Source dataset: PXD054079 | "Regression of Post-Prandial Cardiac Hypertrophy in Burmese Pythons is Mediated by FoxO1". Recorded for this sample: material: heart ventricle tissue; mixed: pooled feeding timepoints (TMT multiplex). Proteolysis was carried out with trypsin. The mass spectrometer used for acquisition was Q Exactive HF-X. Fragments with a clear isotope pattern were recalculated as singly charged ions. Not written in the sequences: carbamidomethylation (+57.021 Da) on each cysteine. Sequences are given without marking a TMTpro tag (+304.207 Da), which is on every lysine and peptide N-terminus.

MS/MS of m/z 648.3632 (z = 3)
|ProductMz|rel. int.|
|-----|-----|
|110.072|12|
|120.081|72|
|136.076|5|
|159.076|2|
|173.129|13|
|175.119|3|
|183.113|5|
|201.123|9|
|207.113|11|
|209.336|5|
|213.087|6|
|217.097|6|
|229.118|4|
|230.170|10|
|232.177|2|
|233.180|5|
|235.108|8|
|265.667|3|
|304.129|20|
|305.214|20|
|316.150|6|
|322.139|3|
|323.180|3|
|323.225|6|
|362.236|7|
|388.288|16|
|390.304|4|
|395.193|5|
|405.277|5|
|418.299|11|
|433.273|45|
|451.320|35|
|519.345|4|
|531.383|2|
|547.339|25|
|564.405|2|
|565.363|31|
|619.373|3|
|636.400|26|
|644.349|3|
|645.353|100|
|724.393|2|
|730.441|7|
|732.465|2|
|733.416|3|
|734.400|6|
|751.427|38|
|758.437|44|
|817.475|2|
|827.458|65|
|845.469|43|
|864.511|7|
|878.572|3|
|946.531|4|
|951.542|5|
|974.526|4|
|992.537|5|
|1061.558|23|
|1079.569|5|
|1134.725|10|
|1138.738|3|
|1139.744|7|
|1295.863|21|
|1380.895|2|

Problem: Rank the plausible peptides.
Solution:
  GAPDISFSIDANK (99%)

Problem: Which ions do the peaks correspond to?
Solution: imm(F) at 120.081 | internal-IS-CO at 173.129 | internal-IS-H2O at 183.113 | internal-IS at 201.123 | internal-SF-CO at 207.113 | internal-PD at 213.087 | internal-SF-H2O at 217.097 | internal-DI at 229.118 | internal-SF at 235.108 | internal-SFS-H2O at 304.129 | intact tag at 305.214 | internal-DIS at 316.150 | internal-SFS at 322.139 | b1 at 362.236 | a2 at 405.277 | b2 at 433.273 | y1 at 451.320 | y2 at 565.363 | y3-NH3 at 619.373 | y3 at 636.400 | b4 at 645.353 | a5 at 730.441 | y4-H2O at 733.416 | y4-NH3 at 734.400 | y4 at 751.427 | b5 at 758.437 | a6 at 817.475 | b6-H2O at 827.458 | b6 at 845.469 | y5 at 864.511 | y6 at 951.542 | b7-H2O at 974.526 | b7 at 992.537 | b8-H2O at 1061.558 | b8 at 1079.569